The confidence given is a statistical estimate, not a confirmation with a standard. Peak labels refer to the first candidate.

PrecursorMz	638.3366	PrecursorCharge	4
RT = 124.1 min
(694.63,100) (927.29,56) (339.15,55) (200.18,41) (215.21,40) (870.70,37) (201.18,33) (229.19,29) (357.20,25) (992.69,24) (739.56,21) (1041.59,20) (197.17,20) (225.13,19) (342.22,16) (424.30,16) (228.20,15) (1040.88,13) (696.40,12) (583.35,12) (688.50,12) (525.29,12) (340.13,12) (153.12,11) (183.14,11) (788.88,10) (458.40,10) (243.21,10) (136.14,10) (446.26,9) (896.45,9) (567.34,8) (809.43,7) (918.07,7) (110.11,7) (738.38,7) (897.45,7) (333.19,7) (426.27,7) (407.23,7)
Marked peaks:
y3 333.19
y4 446.26
y5 583.35
y6 696.40
y7 809.43
y13++ 739.56
y14++ 788.88
y15++ 870.70
y16++ 927.29
y17++ 992.69
y18++ 1040.88
y18+++ 694.63
b2 243.21
b3 357.20
b5 567.34
y16-H2O++ 918.07
b2-H2O 225.13
b3-H2O 339.15
a2 215.21
Imm-H 110.11
Imm-Y 136.14
Leading candidate: EINIPMLYVSHSLDEILHLADK
Probability correct: 0.99
Molecular formula: C115H184N28O35S | Calculated mass: 2549.3200 Da | Precursor mass error: -1.0 ppm | Bonds covered: 13 of 21 | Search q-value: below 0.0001

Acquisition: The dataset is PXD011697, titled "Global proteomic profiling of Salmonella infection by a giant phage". Sample organism: Salmonella phage SPN3US. The sample was digested using trypsin. Instrument: Orbitrap Fusion Lumos. Fragments were measured at unit resolution, so match them within 0.5 m/z.